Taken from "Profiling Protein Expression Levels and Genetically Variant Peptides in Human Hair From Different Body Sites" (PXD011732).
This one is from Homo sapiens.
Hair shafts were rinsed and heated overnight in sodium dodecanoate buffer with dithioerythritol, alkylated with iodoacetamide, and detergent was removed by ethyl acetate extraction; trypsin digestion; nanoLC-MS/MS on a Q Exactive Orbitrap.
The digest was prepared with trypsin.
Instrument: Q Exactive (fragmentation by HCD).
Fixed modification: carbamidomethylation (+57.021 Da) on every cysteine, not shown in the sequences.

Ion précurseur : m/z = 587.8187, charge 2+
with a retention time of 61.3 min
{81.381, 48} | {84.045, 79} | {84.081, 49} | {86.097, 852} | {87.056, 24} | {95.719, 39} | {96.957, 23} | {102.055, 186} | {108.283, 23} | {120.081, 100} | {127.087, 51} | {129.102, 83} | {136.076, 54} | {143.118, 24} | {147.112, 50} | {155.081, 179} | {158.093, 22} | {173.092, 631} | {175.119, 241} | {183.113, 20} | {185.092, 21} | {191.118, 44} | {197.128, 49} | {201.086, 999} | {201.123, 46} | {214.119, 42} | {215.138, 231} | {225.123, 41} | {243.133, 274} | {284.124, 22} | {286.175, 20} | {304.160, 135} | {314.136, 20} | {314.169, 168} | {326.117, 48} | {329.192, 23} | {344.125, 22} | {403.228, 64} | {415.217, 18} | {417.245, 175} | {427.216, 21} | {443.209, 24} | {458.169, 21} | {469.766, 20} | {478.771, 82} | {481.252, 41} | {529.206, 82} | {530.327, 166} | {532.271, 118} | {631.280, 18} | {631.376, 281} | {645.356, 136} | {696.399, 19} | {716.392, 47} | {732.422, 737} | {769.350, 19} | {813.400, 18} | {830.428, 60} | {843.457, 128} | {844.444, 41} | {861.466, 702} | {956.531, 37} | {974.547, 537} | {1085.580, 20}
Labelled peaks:
- y1 +R, 175.119
- y2 +E, 304.160
- y3 +L, 417.245
- y4 +L, 530.327
- y5 +T, 631.376
- y6 +T, 732.422
- y7 +E, 861.466
- y8 +L, 974.547
- b2 +AE, 201.086
- b3 +L, 314.169
- b4 +E, 443.209
- y1-NH3, 158.093
- y7-H2O, 843.457
- y7-NH3, 844.444
- y8-H2O, 956.531
- y8-H2O 2+, 478.771
- y9-H2O, 1085.580
- a2, 173.092
- a3, 286.175
- a4, 415.217
- internal-TL-H2O, 197.128
- internal-TL, 215.138
- internal-EL-H2O, 225.123
- internal-EL, 243.133
- Imm-E-H2O, 84.045
- Imm-L/I, 86.097
- Imm-E, 102.055
Best match: AELETTLLER (99%)
Chemical formula: C50H87N13O19 | Bond coverage: 8 of 9